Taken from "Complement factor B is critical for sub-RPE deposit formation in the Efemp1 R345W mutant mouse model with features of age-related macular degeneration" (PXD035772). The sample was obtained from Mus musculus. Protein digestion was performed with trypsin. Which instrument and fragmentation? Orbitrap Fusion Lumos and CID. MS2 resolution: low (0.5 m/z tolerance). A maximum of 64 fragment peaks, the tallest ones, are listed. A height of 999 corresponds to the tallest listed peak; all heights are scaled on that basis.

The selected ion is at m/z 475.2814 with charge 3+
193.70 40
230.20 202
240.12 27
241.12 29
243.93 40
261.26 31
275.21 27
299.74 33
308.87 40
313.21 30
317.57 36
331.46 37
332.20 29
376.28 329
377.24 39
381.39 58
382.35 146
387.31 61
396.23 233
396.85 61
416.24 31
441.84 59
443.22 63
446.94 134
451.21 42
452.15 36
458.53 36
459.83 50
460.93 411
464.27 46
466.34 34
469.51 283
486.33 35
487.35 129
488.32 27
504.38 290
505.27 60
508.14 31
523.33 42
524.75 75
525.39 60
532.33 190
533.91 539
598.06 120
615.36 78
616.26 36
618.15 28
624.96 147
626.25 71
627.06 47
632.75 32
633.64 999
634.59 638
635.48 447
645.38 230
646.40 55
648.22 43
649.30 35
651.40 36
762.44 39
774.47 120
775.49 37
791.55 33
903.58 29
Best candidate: [TMT6plex]-RYLEEQK[TMT6plex] (99%)
Mass error: -0.9 ppm
Organism: Mus musculus
Order not shown by the fragments: R1-L3
Fragment matches: y1 = 376.28, y1 isotope = 377.24, b4^2+ = 396.23, b5^2+ = 460.93, precursor-H2O^3+ = 469.51, y2-NH3 = 487.35, y2-NH3 isotope = 488.32, y2 = 504.38, y2 isotope = 505.27, b2-NH3 = 532.33, y3-H2O = 615.36, y3-H2O isotope = 616.26, y3 = 633.64, b3-NH3 = 645.38, b3-NH3 isotope = 646.40, y4 = 762.44, b4-NH3 = 774.47, b4-NH3 isotope = 775.49, b4 = 791.55